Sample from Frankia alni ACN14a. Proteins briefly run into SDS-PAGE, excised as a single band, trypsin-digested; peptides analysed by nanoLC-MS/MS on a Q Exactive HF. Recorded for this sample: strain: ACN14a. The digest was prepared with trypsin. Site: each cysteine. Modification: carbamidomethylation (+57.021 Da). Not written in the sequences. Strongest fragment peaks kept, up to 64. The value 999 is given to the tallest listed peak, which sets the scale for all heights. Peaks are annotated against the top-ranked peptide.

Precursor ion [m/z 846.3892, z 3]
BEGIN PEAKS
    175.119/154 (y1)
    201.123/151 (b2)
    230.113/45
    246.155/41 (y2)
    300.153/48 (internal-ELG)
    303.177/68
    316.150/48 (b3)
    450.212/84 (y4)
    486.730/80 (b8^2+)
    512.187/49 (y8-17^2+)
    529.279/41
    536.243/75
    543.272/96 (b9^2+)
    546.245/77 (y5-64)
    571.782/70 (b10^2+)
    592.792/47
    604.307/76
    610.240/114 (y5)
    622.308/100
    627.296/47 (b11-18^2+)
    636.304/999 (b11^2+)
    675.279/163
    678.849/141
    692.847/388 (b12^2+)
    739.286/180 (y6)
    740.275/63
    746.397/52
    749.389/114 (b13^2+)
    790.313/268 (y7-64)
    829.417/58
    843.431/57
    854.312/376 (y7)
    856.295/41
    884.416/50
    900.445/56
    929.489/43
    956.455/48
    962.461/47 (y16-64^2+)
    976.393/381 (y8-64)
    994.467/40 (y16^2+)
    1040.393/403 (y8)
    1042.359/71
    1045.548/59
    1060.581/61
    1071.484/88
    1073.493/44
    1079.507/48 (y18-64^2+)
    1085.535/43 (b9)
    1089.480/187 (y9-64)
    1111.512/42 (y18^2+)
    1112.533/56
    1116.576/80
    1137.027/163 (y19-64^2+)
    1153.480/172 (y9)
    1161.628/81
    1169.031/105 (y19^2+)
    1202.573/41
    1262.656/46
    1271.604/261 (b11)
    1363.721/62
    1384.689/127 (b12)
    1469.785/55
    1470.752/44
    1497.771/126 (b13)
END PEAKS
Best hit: TVDSFHRELGEILWDECGM(ox)AR
Certainty: very high, 99%
Elemental formula: C108H165N31O36S2; Calculated mass: 2536.1475 Da; Error: -0.7 ppm; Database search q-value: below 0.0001; From protein: succinate dehydrogenase (sdhA, Q0RE27); Neutral mass: 2536.146 Da